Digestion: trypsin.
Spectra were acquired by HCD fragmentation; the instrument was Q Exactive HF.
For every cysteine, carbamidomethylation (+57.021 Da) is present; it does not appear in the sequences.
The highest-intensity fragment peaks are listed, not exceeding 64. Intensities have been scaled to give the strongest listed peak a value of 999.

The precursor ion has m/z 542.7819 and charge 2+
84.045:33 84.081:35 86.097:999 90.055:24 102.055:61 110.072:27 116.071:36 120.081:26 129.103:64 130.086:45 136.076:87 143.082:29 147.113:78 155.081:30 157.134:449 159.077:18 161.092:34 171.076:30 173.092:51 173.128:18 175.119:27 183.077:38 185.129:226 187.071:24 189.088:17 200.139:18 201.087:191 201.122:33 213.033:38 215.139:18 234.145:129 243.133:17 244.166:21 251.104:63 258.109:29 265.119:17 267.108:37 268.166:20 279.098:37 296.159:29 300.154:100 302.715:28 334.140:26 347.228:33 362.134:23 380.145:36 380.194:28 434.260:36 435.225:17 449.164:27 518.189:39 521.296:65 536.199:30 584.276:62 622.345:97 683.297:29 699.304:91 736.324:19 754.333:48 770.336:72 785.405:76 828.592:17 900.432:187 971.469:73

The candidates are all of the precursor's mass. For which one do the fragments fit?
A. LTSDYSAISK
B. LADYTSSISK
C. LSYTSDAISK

B.

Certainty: 99%
Peak identities: 147.113 = y1, 234.145 = y2, 347.228 = y3, 434.260 = y4, 521.296 = y5, 622.345 = y6, 785.405 = y7, 900.432 = y8, 971.469 = y9, 185.129 = b2, 300.154 = b3, 129.103 = y1-H2O, 130.086 = y1-NH3, 157.134 = a2, 159.077 = int(AD-CO), 161.092 = int(TS-CO), 171.076 = int(TS-H2O), 173.128 = int(SI-CO), 187.071 = int(AD), 189.088 = int(TS), 201.122 = int(SI), 251.104 = int(DY-CO), 265.119 = int(YT), 279.098 = int(DY), 362.134 = int(DYT-H2O), 380.145 = int(DYT), 84.081 = immonium K-NH3, 86.097 = immonium L/I, 136.076 = immonium Y